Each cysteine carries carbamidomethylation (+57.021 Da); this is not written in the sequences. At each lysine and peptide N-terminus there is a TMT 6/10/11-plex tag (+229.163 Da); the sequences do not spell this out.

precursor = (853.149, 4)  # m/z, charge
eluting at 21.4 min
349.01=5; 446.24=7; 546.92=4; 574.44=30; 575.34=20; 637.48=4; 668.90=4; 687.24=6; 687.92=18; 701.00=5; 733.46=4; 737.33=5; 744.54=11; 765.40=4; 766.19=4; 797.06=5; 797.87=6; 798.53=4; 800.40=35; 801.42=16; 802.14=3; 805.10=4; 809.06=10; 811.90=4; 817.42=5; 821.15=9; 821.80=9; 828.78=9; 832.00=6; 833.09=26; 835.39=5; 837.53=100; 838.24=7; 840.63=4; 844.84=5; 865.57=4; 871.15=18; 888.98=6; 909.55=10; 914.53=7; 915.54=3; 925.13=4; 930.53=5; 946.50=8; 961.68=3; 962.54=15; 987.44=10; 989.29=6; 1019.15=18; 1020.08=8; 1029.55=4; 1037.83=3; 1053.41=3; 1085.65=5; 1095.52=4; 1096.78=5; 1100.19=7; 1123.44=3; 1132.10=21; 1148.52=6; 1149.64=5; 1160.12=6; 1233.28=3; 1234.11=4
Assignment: TDSGM[+15.9949]HAM[+15.9949]EDQESLENPGAPHNPEPTK 99%
Molecular formula: C135[13C]8H223N37[15N]2O53S2 | Explained intensity: 31% | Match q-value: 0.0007 | From protein: Protein phosphatase Slingshot homolog 2 (SSH2, Q76I76)
Peak assignments:
y5+	800.40
y3+	574.44
b22+++	871.15
b16++	1019.15
y5+ isotope	801.42
y12++	744.54
y13++	809.06
b24+++	946.50
b2+	446.24
y6+	914.53
y8+	1148.52
b5+	737.33
y8+ isotope	1149.64
y14++	865.57
y20++	1233.28
y6+ isotope	915.54

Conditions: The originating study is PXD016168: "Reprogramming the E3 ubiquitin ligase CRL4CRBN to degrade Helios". Sample source (organism): Homo sapiens. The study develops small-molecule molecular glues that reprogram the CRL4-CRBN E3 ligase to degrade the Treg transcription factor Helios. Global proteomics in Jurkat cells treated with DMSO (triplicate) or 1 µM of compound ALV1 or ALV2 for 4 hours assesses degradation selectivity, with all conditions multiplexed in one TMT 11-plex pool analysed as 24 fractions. Digestion protease: trypsin. Acquisition: CID on Orbitrap Fusion Lumos. The fragment scans are low resolution (about ±0.5 m/z).